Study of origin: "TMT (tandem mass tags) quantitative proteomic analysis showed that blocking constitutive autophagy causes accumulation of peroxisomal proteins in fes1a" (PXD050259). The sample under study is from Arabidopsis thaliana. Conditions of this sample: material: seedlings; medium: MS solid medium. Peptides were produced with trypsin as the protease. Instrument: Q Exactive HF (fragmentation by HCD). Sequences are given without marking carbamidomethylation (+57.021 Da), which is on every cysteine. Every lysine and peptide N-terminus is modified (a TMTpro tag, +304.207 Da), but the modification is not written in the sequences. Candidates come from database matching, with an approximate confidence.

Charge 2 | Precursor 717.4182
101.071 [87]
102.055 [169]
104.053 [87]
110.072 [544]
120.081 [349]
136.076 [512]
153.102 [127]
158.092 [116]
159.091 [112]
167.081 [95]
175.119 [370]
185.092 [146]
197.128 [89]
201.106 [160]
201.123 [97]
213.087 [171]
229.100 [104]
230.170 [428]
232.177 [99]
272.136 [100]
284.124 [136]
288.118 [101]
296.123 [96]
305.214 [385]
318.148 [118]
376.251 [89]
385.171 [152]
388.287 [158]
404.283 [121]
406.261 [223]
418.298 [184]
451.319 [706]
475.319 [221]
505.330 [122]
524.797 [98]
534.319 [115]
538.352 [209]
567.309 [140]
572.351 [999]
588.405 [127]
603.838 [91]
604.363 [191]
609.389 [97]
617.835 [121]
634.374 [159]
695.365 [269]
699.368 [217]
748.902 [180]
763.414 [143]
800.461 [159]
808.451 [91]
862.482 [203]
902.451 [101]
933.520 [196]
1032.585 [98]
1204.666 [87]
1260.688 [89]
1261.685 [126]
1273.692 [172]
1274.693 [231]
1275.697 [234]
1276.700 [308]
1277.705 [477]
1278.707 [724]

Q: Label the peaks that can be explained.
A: 572.351 [y(6)]; 305.214 [whole tag]; 175.119 [y(1)]; 406.261 [b(1)]; 862.482 [b(5)]; 933.520 [b(6)]; 102.055 [imm. E]; 800.461 [y(8)]; 634.374 [b(3)]; 505.330 [b(2)]; 158.092 [y(1)-NH3]; 272.136 [y(3)-NH3]; 1032.585 [b(7)]

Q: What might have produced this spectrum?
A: TVELDAVLGGR (near certain)

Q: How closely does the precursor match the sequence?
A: +0.6 ppm, based on a calculated m/z of 717.4178.

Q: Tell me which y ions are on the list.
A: y1, y6 and y8.

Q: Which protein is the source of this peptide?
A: Villin-2 (VLN2, O81644), residues 83 to 93 (other genes whose proteins hold it: 3).